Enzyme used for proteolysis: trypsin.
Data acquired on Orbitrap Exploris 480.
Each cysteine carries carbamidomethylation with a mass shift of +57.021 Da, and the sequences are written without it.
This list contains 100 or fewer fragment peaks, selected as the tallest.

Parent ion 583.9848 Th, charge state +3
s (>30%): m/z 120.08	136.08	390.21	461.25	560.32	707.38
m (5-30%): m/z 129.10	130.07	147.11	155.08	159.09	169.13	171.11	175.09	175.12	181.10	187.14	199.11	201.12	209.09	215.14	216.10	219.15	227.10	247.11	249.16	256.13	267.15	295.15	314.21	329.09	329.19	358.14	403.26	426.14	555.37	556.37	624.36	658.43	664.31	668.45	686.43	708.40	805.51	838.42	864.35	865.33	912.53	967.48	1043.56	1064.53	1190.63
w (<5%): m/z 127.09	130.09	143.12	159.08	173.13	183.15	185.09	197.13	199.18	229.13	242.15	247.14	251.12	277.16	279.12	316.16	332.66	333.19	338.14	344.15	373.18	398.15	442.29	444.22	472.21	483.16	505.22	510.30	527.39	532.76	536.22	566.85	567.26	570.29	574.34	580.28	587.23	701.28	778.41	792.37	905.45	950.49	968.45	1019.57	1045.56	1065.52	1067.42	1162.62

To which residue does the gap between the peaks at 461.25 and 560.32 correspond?
The two peaks differ by 99.07; this matches valine (V), residue mass 99.07.

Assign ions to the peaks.
175.12 (y1) | 333.19 (y3) | 390.21 (y4) | 461.25 (y5) | 560.32 (y6) | 707.38 (y7) | 838.42 (y8) | 1064.53 (y10) | 532.76 (y10(2+)) | 686.43 (b6) | 912.53 (b8) | 1043.56 (b9) | 1190.63 (b10) | 229.13 (y2-17) | 316.16 (y3-17) | 373.18 (y4-17) | 444.22 (y5-17) | 658.43 (a6) | 143.12 (internal VA-28) | 159.08 (internal SA) | 171.11 (internal VA) | 173.13 (internal IS-28) | 199.11 (internal PE-28) | 201.12 (internal IS) | 209.09 (internal PE-18) | 216.10 (internal AGS) | 219.15 (internal FV-28) | 227.10 (internal PE) | 247.14 (internal FV) | 251.12 (internal MF-28) | 279.12 (internal MF) | 314.21 (internal ISL) | 358.14 (internal MPE) | 505.22 (internal PEMF) | 120.08 (immonium F)

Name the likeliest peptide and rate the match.
  KISLLMPEMFVAGSAR [very high, 99%]